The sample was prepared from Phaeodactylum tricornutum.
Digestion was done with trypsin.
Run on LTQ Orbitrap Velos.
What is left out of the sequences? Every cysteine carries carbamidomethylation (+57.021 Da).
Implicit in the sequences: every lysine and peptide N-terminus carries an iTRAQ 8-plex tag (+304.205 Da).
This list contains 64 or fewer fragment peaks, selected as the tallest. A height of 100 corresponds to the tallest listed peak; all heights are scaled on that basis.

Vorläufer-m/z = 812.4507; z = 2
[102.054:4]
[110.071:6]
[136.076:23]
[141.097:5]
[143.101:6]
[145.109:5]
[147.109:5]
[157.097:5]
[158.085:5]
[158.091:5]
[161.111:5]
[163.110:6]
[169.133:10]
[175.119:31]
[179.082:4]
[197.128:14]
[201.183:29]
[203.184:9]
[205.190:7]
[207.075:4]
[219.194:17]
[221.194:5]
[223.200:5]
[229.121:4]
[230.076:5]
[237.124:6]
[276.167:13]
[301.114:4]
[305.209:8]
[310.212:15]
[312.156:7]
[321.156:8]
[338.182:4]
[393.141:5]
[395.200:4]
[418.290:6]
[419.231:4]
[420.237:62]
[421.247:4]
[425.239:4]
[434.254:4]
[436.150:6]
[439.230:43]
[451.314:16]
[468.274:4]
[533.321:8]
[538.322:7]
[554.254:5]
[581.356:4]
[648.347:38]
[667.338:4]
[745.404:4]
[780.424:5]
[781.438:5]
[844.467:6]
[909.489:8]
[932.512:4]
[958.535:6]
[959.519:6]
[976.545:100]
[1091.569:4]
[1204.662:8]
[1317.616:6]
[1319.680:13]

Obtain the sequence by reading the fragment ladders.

A precursor at m/z 812.4507 with charge 2+ means a neutral mass of 1622.887 Da.

Reading from the C-terminal end, the y series starts at water plus a proton (19.018):
y1 175.119: +156.101 = R
y2 338.182: +163.063 = Y
y3 439.230: +101.048 = T
y4 554.254: +115.024 = D
y5 667.338: +113.084 = L/I
y6 780.424: +113.086 = L/I
y8 976.545: +196.121 = a gap that fits P + V (order open)
y9 1091.569: +115.024 = D
y10 1204.662: +113.093 = L/I
Subtracting the last y ion from MH+: 419.23 = D with the terminal +304.21

In the b series, reading runs from the N-terminus and begins at a proton (1.007):
b1 420.237: +419.230 = D with the terminal +304.21
b2 533.321: +113.084 = L/I
b3 648.347: +115.026 = D
b4 745.404: +97.057 = P
b5 844.467: +99.063 = V

The peptide matched here is DIDPVLLDTYR; its mass is calculated as 1622.882 Da. Note that the steps do not separate L from I.

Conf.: secure, 99%
Ions assigned:
mz,ion
136.08,immonium Y
158.09,y1-NH3
169.13,int(PV-CO)
175.12,y1
197.13,int(PV)
310.21,int(PVL)
312.16,int(DPV)
321.16,y2-NH3
338.18,y2
420.24,b1
425.24,int(IDPV)
439.23,y3
533.32,b2
538.32,int(PVLLD)
554.25,y4
648.35,b3
667.34,y5
745.40,b4
780.42,y6
844.47,b5
958.54,y8-H2O
959.52,y8-NH3
976.55,y8
1091.57,y9
1204.66,y10